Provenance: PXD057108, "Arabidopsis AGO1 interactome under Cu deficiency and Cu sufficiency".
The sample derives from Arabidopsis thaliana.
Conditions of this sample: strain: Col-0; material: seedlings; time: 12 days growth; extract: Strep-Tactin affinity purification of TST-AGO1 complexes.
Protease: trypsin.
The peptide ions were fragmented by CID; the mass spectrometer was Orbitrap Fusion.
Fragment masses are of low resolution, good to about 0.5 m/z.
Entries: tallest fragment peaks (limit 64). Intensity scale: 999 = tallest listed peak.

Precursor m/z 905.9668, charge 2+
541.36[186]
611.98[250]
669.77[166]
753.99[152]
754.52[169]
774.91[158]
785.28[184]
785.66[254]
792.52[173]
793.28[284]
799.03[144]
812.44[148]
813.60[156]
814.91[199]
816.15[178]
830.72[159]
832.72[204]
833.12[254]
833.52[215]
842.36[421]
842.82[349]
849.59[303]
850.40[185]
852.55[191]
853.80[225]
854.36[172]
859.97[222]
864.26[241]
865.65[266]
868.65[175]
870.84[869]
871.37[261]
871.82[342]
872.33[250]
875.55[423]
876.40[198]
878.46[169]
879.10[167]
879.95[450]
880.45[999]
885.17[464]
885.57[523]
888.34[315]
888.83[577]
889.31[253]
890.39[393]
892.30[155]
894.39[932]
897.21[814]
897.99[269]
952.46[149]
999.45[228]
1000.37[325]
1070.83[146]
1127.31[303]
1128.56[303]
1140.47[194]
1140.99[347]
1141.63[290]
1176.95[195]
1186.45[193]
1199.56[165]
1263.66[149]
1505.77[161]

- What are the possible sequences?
  KITDIIKEEEASFC[Carbamidomethyl]K
Confidence: confident, 99%

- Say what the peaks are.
  y4: 541.36
y8: 999.45
y9: 1127.31
y13^2: 785.66
y14^2: 842.36
b7: 812.44
b10: 1199.56
b14^2 or y14-18^2: 833.12
p-18^2: 897.21